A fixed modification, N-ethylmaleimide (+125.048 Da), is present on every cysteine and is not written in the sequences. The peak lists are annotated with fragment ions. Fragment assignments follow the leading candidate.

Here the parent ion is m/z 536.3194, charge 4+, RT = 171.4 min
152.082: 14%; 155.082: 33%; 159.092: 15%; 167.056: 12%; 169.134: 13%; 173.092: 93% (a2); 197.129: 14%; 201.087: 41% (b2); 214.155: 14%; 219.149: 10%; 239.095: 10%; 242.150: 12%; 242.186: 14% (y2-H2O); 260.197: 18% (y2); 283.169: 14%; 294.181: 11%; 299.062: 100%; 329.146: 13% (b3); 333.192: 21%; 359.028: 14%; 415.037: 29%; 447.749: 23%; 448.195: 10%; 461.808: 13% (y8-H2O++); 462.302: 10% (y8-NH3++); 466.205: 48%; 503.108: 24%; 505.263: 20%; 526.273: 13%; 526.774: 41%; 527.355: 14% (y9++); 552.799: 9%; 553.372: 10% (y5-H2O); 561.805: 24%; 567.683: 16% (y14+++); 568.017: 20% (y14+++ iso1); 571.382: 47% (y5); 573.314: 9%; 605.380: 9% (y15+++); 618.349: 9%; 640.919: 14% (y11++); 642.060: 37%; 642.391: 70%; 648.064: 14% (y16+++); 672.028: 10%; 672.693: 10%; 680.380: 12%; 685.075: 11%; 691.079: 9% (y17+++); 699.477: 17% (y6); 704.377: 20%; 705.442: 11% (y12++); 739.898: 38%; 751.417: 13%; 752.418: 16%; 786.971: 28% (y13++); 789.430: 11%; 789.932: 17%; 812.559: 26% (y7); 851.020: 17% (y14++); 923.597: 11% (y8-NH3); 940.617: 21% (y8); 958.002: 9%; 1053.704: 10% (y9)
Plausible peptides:
#1 AEQIKYENLLQLKPTILK, almost certain
Modifications: none | Molecular formula: C99H168N24O28 | Matched intensity: 37% | Measured neutral mass: 2141.248 Da | Residues whose order the peaks leave open: N8-L9, P14-I16, L17-K18

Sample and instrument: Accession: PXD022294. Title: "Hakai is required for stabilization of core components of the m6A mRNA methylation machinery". Source species: Drosophila melanogaster. The sample: strain: S2R+; material: cells; genotype: control knockdown (lacZ dsRNA). Protease: trypsin. Spectra were acquired by HCD fragmentation; the instrument was Q Exactive Plus.